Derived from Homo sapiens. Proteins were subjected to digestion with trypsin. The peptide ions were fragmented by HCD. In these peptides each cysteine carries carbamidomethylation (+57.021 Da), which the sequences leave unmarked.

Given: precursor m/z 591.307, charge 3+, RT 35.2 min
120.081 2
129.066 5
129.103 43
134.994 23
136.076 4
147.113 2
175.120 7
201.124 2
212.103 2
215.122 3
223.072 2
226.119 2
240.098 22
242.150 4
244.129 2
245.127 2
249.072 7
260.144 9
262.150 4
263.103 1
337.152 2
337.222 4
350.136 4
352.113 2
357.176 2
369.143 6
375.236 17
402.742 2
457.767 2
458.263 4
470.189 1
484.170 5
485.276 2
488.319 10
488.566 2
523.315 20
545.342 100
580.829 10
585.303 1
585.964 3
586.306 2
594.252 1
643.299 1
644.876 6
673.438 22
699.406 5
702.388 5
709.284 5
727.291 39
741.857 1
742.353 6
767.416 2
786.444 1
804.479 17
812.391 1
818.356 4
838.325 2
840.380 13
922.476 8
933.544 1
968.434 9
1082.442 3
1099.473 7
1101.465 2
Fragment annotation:
- 175.12: y1 +R
- 262.15: y2 +S
- 375.24: y3 +I
- 488.32: y4 +I
- 545.34: y5 +G
- 673.44: y6 +K
- 337.22: y6^2+
- 804.48: y7 +M
- 402.74: y7^2+
- 523.32: y9^2+ +IQ
- 580.83: y10^2+ +D
- 644.88: y11^2+ +K
- 702.39: y12^2+ +D
- 240.10: b2 +(pyro)-QQ
- 369.14: b3 +E
- 484.17: b4 +D
- 727.29: b6 +KD
- 840.38: b7 +I
- 968.43: b8 +Q
- 1099.47: b9 +M
- 245.13: y2-NH3
- 457.77: y8-H2O^2+
- 458.26: y8-NH3^2+
- 223.07: b2-NH3
- 352.11: b3-NH3
- 594.25: b5-H2O
- 709.28: b6-H2O
- 1082.44: b9-NH3
- 212.10: a2
- 585.30: precursor-H2O^3+
- 201.12: int(IS)
- 242.15: int(IQ)
- 244.13: int(DK)
- 260.14: int(MK)
- 357.18: int(DIQ)
- 485.28: int(KDIQ)
Peptide matches:
1. (pyro)-QQEDKDIQMKGIISR (99%)
Mods: cyclisation to pyroglutamate on the N-terminus | Elemental formula: C74H126N22O26S | Monoisotopic mass: 1770.8934 Da | Backbone bonds with an ion: 13 of 14 | Order not shown by the fragments: Q1-Q2